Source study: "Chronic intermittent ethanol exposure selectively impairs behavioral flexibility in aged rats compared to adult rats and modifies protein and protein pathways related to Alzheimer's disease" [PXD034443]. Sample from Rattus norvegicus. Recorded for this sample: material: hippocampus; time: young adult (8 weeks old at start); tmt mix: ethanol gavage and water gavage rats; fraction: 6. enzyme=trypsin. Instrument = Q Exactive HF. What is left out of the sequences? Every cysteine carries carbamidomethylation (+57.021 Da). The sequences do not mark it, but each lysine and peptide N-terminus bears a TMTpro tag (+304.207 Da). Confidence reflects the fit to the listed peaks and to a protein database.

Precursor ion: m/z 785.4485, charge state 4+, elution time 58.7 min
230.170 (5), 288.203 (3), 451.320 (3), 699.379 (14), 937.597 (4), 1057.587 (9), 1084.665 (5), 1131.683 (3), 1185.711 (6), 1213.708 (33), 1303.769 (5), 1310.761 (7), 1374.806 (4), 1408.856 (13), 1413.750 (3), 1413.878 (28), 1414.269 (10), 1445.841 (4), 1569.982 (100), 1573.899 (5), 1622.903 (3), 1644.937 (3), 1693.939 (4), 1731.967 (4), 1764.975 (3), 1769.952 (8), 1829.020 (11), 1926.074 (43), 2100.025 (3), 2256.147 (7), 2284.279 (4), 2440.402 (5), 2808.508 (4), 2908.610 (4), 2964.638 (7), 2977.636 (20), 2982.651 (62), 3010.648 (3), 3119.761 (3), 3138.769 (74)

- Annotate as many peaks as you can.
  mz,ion
288.203,y2
699.379,y6
937.597,b3
1084.665,b4
1131.683,y7
1185.711,a5
1213.708,b5
1303.769,y9
1310.761,b6
1374.806,y10
1445.841,y11
1573.899,y13
1622.903,b10
1644.937,y14
1693.939,b11
1731.967,y15
1764.975,b12
1829.020,y16
1926.074,y17
2440.402,b16
2964.638,b21
3138.769,precursor

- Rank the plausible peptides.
  AKEFEPPSAGAAATAKPGQEIR
Probability correct: 99%
Also possible: none found